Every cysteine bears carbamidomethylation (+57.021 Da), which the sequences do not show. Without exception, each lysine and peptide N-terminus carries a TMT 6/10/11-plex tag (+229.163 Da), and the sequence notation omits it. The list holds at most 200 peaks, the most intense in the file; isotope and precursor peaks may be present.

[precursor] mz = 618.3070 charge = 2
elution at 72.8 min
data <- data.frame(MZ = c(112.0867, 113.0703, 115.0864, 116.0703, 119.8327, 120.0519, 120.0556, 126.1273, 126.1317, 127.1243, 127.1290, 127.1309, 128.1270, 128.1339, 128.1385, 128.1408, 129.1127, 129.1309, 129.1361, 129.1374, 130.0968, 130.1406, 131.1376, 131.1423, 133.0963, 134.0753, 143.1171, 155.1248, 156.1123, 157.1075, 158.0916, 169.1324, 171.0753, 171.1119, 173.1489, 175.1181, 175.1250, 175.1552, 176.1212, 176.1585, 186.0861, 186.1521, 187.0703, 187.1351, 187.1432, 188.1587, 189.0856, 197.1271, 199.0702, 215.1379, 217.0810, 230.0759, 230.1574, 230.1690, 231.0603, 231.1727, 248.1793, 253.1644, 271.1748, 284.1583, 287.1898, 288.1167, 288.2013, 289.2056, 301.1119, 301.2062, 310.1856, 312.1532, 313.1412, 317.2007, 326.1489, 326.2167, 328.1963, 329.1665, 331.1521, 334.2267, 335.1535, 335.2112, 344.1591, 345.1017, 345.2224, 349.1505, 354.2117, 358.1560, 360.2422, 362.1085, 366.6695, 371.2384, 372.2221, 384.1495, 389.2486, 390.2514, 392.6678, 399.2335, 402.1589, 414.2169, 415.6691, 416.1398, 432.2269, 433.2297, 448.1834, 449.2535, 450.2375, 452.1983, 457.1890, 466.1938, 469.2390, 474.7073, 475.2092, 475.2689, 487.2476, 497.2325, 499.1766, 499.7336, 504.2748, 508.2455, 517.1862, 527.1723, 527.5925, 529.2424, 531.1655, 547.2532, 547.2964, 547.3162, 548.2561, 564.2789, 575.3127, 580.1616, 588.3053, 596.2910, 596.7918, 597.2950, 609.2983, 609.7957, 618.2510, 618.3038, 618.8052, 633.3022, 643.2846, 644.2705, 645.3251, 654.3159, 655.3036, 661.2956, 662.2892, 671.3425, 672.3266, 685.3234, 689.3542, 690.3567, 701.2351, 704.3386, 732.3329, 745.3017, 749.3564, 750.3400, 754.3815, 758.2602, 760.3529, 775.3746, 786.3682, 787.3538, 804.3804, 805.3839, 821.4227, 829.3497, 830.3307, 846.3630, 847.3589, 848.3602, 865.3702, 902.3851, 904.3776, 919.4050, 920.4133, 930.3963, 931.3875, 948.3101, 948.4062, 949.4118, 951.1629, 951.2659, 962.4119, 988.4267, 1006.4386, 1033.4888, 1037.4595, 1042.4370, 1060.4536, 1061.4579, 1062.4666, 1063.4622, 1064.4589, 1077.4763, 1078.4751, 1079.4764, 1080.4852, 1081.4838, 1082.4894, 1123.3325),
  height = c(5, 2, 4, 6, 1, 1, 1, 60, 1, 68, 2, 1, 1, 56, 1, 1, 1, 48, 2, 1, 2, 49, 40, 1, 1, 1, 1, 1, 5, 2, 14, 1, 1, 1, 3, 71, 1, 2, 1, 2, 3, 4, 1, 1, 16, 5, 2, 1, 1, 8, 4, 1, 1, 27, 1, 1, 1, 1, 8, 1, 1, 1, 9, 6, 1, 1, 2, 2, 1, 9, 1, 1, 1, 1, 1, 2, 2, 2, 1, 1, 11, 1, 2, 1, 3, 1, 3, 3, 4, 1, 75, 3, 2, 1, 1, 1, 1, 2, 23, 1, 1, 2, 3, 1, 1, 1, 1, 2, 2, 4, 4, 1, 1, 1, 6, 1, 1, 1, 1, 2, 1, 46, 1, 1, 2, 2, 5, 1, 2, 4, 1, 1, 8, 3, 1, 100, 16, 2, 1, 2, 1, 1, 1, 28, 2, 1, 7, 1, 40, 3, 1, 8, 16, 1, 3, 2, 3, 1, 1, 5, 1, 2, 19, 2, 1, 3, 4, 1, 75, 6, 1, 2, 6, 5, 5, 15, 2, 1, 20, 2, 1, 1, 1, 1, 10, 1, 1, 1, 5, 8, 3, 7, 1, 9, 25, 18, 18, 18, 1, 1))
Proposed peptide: SDDNADTIR
Match confidence: 0.99
Other candidates: -
Chemical formula: C46[13C]4H83N14[15N]O21
Monoisotopic mass: 1234.5992 Da
Explained intensity: 79%
Bond coverage: 8 of 8
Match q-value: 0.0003
Measured neutral mass: 1234.599 Da
Residues the ladder does not order: none
Peak identities: 112.0867: immonium R-NH3, 126.1273: tag reporter, 126.1317: tag reporter, 127.1243: tag reporter, 127.1290: tag reporter, 127.1309: tag reporter, 128.1270: tag reporter, 128.1339: tag reporter, 128.1385: tag reporter, 128.1408: tag reporter, 129.1127: immonium R, 129.1309: tag reporter, 129.1361: tag reporter, 129.1374: tag reporter, 130.1406: tag reporter, 131.1376: tag reporter, 131.1423: tag reporter, 157.1075: y1-H2O, 158.0916: y1-NH3, 175.1181: y1, 176.1212: y1 isotope, 186.0861: int. NA, 187.0703: int. AD, 187.1432: int. TI-CO, 189.0856: int. DT-CO, 197.1271: int. TI-H2O, 199.0702: int. DT-H2O, 215.1379: int. TI, 217.0810: int. DT, 230.0759: int. DN, 230.1690: cleaved tag, 231.0603: int. DD, 231.1727: cleaved tag isotope, 271.1748: y2-NH3, 288.1167: int. ADT, 288.2013: y2, 301.1119: int. DNA, 317.2007: b1, 345.1017: int. DDN, 371.2384: y3-H2O, 372.2221: y3-NH3, 389.2486: y3, 390.2514: y3 isotope, 402.1589: int. NADT, 414.2169: b2-H2O, 416.1398: int. DDNA, 432.2269: b2, 433.2297: b2 isotope, 487.2476: y4-NH3, 504.2748: y4, 529.2424: b3-H2O, 547.2532: b3, 548.2561: b3 isotope, 575.3127: y5, 609.2983: p-H2O^2, 609.7957: p-H2O^2 isotope, 618.3038: p^2, 618.8052: p^2 isotope, 633.3022: a4, 643.2846: b4-H2O, 644.2705: b4-NH3, 661.2956: b4, 671.3425: y6-H2O, 672.3266: y6-NH3, 689.3542: y6, 690.3567: y6 isotope, 704.3386: a5, 732.3329: b5, 786.3682: y7-H2O, 787.3538: y7-NH3, 804.3804: y7, 805.3839: y7 isotope, 829.3497: b6-H2O, 830.3307: b6-NH3, 847.3589: b6, 848.3602: b6 isotope, 902.3851: y8-NH3, 919.4050: y8, 920.4133: a7, 930.3963: b7-H2O, 931.3875: b7-NH3, 948.4062: b7, 949.4118: b7 isotope

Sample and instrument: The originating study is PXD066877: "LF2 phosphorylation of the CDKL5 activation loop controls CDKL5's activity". Sample source (organism): Chlamydomonas reinhardtii. Sample conditions: method: TMT 6-plex, Q Exactive Plus. The peptides come from proteins digested with trypsin. Precursor fragmentation: HCD.